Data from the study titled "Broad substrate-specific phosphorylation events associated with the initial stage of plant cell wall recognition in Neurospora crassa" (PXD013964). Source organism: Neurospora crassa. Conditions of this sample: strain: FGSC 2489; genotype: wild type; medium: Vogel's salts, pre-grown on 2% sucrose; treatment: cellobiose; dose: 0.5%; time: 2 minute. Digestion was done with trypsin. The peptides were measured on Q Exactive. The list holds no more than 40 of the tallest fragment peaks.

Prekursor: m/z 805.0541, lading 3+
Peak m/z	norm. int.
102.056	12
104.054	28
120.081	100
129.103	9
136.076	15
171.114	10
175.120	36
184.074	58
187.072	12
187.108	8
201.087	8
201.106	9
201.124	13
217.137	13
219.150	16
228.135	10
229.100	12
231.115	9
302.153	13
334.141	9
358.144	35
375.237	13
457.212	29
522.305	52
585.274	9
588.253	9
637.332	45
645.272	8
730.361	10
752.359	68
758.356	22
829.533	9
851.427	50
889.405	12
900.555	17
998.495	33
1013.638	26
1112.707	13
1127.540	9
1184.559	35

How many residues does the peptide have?
22 amino acid residues.

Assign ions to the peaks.
120.081 = Imm-F | 752.359 = y6 | 522.305 = y4 | 851.427 = y7 | 637.332 = y5 | 175.120 = y1 | 358.144 = internal-PME | 1184.559 = y10 | 998.495 = y8 | 457.212 = internal-VPME | 104.054 = Imm-M | 302.153 = internal-MGL | 201.124 = internal-TV | 375.237 = y3 | 229.100 = internal-PM | 187.072 = internal-GE | 102.056 = Imm-E | 171.114 = internal-GL | 228.135 = b3 | 588.253 = internal-PMEVM | 201.106 = internal-PM-CO | 1127.540 = y9 | 585.274 = b6 | 231.115 = internal-VM | 334.141 = internal-GEF | 645.272 = internal-PMEVMG

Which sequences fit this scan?
AGVPMEVMGLMLGEFVDDFTVR (very high, 99%)

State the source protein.
26S proteasome regulatory subunit RPN11 (rpn-11, Q7SEB1), residues 50 to 71.